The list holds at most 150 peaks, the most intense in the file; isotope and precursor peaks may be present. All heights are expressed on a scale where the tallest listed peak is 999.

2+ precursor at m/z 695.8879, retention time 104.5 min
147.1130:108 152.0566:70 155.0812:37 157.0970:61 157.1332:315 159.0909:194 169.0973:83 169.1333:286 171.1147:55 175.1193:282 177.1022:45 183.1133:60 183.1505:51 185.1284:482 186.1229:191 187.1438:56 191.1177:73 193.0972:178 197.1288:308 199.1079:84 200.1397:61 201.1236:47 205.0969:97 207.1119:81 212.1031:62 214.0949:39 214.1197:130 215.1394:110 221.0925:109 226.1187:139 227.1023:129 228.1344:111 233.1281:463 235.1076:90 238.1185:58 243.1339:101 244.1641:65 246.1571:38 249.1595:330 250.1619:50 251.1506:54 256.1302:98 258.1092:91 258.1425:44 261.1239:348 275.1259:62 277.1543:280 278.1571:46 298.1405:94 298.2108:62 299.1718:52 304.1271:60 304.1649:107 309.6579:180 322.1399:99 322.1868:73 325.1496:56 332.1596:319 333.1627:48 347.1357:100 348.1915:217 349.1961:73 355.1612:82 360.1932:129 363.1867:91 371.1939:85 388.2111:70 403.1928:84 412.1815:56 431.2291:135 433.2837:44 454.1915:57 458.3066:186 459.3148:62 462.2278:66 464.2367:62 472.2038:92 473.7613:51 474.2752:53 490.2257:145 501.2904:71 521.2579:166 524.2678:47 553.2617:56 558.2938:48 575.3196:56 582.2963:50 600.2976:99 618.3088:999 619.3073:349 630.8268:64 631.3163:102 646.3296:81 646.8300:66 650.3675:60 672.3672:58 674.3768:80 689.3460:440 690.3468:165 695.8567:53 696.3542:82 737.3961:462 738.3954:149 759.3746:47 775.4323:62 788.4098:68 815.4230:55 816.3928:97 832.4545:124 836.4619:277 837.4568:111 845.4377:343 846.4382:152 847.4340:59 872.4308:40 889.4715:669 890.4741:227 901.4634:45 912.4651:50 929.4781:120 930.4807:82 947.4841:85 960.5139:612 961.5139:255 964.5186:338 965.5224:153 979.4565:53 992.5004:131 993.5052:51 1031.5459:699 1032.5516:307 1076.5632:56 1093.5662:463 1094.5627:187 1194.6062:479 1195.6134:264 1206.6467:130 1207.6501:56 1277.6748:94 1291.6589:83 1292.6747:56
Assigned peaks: 157.13: a_2; 175.12: y_1; 185.13: b_2; 298.21: b_3; 322.19: y_2; 360.19: y_6-H2O^2; 371.19: internal IEQ; 473.76: y_8-H2O^2; 630.83: y_11-NH3^2; 650.37: y_5; 737.40: y_6; 738.40: y_6+i; 836.46: y_7; 947.48: y_8-NH3; 964.52: y_8; 965.52: y_8+i; 1093.57: y_9; 1094.56: y_9+i; 1206.65: y_10; 1207.65: y_10+i; 1277.67: y_11
Peptide call: IAIEQVSSQLFR (firm)
Calculated monoisotopic mass: 1389.7616 Da; Precursor error: -0.3 ppm; Backbone bonds with an ion: 9 of 11; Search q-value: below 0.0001; From protein: Transcriptional regulator, TetR-family (Rmet_3608, Q1LH96); Residues: 14-25; Observed mass: 1389.761 Da; Residues the ladder does not order: S8-L10
Likely also present: LYAINPEAGYFGVAPGTSEK, charge 3, m/z 695.35; its peaks: 147.11: y_1; 277.15: b_2; 348.19: b_3; 363.19: y_3; 464.24: y_4; 521.26: y_5; 575.32: b_5; 618.31: y_6; 672.37: b_6; 689.35: y_7; 788.41: y_8; 845.44: y_9; 929.48: b_9; 992.50: y_10

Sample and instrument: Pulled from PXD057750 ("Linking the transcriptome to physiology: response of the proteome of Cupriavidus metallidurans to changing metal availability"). Sample: Cupriavidus metallidurans CH34. Sample conditions: medium: Tris-buffered mineral salt medium with sodium gluconate. Cleavage enzyme: trypsin. Fragmentation was carried out by HCD, with Orbitrap Exploris 480 as the instrument.